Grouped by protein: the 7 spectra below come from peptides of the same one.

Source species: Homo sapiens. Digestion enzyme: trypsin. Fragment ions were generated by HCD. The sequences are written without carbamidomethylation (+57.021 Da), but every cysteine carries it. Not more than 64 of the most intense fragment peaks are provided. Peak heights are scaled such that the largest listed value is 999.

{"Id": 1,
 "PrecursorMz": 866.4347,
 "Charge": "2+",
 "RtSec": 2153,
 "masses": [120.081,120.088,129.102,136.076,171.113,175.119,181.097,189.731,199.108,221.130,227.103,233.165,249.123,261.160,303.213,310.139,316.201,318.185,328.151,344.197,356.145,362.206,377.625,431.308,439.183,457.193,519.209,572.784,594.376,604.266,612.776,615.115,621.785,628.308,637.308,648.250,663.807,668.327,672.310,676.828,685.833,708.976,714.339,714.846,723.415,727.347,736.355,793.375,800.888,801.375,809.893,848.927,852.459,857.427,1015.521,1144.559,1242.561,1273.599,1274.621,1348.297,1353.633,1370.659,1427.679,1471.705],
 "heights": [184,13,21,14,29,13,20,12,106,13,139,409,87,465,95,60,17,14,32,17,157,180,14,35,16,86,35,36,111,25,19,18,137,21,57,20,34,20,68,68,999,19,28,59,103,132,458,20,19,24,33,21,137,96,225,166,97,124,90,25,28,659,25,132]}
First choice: LFTPEEYEEYKRK 0.99
Labelled peaks: 120.081 = imm. F, 129.102 = y1-H2O, 136.076 = imm. Y, 171.113 = int. TP-CO, 181.097 = int. TP-H2O, 199.108 = int. TP, 221.130 = int. FT-CO, 227.103 = int. PE, 233.165 = a2, 249.123 = int. FT, 261.160 = b2, 303.213 = y2, 310.139 = int. TPE-H2O, 328.151 = int. TPE, 344.197 = b3-H2O, 356.145 = int. PEE, 362.206 = b3, 431.308 = y3, 457.193 = int. TPEE, 519.209 = int. PEEY, 572.784 = y8++, 594.376 = y4, 628.308 = y9-H2O++, 637.308 = y9++, 648.250 = int. PEEYE, 676.828 = y10-H2O++, 685.833 = y10++, 723.415 = y5, 727.347 = y11-H2O++, 736.355 = y11++, 793.375 = b12++, 800.888 = y12-H2O++, 801.375 = y12-NH3++, 809.893 = y12++, 852.459 = y6, 857.427 = prec-H2O++, 1015.521 = y7, 1144.559 = y8, 1273.599 = y9, 1353.633 = y10-NH3, 1370.659 = y10, 1471.705 = y11

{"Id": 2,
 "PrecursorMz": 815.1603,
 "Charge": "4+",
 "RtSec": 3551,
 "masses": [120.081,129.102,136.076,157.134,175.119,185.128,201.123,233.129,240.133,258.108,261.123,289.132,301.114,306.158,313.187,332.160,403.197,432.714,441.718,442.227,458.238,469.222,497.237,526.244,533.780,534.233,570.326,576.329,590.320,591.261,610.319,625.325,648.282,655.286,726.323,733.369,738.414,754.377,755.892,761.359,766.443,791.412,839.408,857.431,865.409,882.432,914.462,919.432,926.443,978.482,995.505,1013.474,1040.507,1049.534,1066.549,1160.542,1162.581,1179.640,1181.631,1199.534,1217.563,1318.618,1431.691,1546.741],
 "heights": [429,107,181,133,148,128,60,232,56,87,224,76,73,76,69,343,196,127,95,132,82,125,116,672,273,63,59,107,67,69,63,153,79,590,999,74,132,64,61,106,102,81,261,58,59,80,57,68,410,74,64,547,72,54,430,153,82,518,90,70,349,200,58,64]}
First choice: LAQEKPVGQDIPYAAMGGLTGFSSLAEGYMR 0.90
Labelled peaks: 120.081 = imm. F, 136.076 = imm. Y, 157.134 = a2, 175.119 = y1, 185.128 = b2, 201.123 = int. SL, 233.129 = int. PY-CO, 258.108 = int. QE, 261.123 = int. PY, 289.132 = y2-NH3, 301.114 = int. GQD, 306.158 = y2, 313.187 = b3, 332.160 = int. PYA, 403.197 = int. PYAA, 442.227 = b4, 469.222 = y3, 497.237 = int. PVGQD, 526.244 = y4, 533.780 = b10++, 570.326 = b5, 590.320 = b11++, 591.261 = int. PYAAMG, 610.319 = int. PVGQDI, 655.286 = y5, 726.323 = y6, 755.892 = b14++, 766.443 = b7, 791.412 = b15++, 839.408 = y7, 865.409 = y17-H2O++, 926.443 = y8, 1013.474 = y9, 1049.534 = b21++, 1066.549 = b10, 1160.542 = y10, 1179.640 = b11, 1217.563 = y11, 1318.618 = y12, 1431.691 = y13

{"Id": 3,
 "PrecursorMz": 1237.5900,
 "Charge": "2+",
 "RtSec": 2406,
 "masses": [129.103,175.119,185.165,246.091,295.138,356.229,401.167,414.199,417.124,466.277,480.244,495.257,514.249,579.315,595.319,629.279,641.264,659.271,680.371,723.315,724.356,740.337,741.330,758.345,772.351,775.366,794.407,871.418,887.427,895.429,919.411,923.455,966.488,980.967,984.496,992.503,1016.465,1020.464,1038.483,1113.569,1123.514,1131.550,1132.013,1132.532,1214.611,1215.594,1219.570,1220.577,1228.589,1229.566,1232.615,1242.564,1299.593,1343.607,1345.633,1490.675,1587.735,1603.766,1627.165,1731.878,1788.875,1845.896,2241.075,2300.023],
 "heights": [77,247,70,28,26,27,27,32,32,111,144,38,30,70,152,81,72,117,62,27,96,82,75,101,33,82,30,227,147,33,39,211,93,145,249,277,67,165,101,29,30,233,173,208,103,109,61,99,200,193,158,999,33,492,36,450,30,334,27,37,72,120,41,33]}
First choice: IVGEDDGGKLFTPEEYEEYKR 0.99
Labelled peaks: 175.119 = y1, 185.165 = a2, 356.229 = int. GGKL, 401.167 = int. VGED, 417.124 = int. GEDD, 466.277 = y3, 514.249 = b5, 595.319 = y4, 629.279 = b6, 724.356 = y5, 871.418 = b9, 887.427 = y6, 923.455 = y15++, 966.488 = b10-H2O, 980.967 = y16++, 984.496 = b10, 1016.465 = y7, 1038.483 = y17++, 1113.569 = b11-H2O, 1131.550 = b11, 1214.611 = b12-H2O, 1215.594 = b12-NH3, 1228.589 = prec-H2O++, 1232.615 = b12, 1242.564 = y9, 1343.607 = y10, 1490.675 = y11, 1587.735 = b15, 1603.766 = y12, 1731.878 = y13, 1788.875 = y14, 1845.896 = y15

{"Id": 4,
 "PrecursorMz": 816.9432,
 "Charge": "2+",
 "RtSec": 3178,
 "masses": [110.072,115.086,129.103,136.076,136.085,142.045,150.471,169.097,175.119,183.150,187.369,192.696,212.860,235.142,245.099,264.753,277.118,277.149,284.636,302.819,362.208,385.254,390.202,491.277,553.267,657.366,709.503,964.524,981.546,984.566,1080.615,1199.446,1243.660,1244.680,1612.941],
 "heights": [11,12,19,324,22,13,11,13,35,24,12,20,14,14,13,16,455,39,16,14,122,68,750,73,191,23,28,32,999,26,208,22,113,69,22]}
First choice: [+42.0106]-AYLYVPLNGSQPIR 0.99
Labelled peaks: 136.076 = imm. Y, 175.119 = y1, 277.118 = b2, 362.208 = a3, 385.254 = y3, 390.202 = b3, 491.277 = y9++, 553.267 = b4, 657.366 = y6, 964.524 = y9-NH3, 981.546 = y9, 1080.615 = y10

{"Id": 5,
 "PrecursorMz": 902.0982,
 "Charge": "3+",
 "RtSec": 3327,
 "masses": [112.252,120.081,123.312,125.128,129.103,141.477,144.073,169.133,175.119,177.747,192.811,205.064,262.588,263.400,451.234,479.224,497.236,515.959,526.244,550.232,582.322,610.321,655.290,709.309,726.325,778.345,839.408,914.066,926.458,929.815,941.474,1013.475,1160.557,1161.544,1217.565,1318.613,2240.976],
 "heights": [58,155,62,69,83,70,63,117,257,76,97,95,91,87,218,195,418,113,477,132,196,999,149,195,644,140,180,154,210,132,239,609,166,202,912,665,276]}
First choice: PVGQDIPYAAM[+15.9949]GGLTGFSSLAEGYMR 0.99
Labelled peaks: 120.081 = imm. F, 169.133 = a2, 175.119 = y1, 205.064 = int. M[+15.9949]G, 479.224 = b5-H2O, 497.236 = b5, 526.244 = y4, 550.232 = int. PYAAM[+15.9949], 582.322 = a6, 610.321 = b6, 655.290 = y5, 709.309 = y6-NH3, 726.325 = y6, 839.408 = y7, 941.474 = b9, 1013.475 = y9, 1160.557 = y10, 1217.565 = y11, 1318.613 = y12

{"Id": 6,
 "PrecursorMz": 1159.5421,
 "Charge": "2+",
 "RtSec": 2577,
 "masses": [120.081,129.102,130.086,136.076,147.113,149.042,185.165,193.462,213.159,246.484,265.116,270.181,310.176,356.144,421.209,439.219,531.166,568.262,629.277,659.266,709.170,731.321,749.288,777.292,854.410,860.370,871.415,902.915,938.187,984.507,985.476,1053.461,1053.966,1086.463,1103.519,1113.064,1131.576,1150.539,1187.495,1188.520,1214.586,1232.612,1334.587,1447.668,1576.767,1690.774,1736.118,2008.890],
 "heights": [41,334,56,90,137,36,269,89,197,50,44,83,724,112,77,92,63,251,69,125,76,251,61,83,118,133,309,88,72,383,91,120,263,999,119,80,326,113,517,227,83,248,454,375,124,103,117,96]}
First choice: IVGEDDGGKLFTPEEYEEYK 0.99
Labelled peaks: 120.081 = imm. F, 129.102 = y1-H2O, 130.086 = y1-NH3, 136.076 = imm. Y, 147.113 = y1, 185.165 = a2, 213.159 = b2, 270.181 = b3, 310.176 = y2, 356.144 = int. PEE, 421.209 = y3-H2O, 439.219 = y3, 568.262 = y4, 629.277 = b6, 731.321 = y5, 777.292 = int. PEEYEE, 860.370 = y6, 871.415 = b9, 902.915 = y15++, 984.507 = b10, 1053.461 = y18++, 1053.966 = y18++ M+1, 1086.463 = y8, 1131.576 = b11, 1150.539 = prec-H2O++, 1187.495 = y9, 1214.586 = b12-H2O, 1232.612 = b12, 1334.587 = y10, 1447.668 = y11, 2008.890 = b18

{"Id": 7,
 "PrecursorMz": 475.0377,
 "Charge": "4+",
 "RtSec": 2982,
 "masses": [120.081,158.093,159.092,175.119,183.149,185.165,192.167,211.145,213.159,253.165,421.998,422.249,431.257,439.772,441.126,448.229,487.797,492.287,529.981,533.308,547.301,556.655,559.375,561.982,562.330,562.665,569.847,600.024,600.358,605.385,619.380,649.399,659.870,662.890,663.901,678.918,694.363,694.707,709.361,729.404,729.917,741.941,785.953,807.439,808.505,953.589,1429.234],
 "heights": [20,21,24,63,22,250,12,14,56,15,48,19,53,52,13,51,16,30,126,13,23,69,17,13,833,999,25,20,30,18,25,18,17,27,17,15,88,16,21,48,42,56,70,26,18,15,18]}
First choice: VLPLRLQNRLFVSWR 0.99
Labelled peaks: 120.081 = imm. F, 158.093 = y1-NH3, 159.092 = imm. W, 175.119 = y1, 183.149 = int. LP-CO, 185.165 = a2, 211.145 = int. LP, 213.159 = b2, 421.998 = y13++++, 422.249 = y13++++ M+1, 448.229 = y3, 492.287 = y11+++, 529.981 = y12+++, 547.301 = y4, 562.330 = y13+++, 562.665 = y13+++ M+1, 600.024 = y14+++, 600.358 = y14+++ M+1, 659.870 = y10++, 694.363 = y5, 729.404 = y11-NH3++, 785.953 = y12-NH3++, 807.439 = y6

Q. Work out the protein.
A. Protein FAM221A (FAM221A, A4D161).

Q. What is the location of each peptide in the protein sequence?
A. IVGEDDGGKLFTPEEYEEYK (23-42), IVGEDDGGKLFTPEEYEEYKR (23-43), LFTPEEYEEYKRK (32-44), VLPLRLQNRLFVSWR (45-59), AYLYVPLNGSQPIR (110-123), LAQEKPVGQDIPYAAMGGLTGFSSLAEGYMR (176-206), PVGQDIPYAAMGGLTGFSSLAEGYMR (181-206).

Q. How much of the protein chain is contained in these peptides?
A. 28%, that is 82 of 298 residues.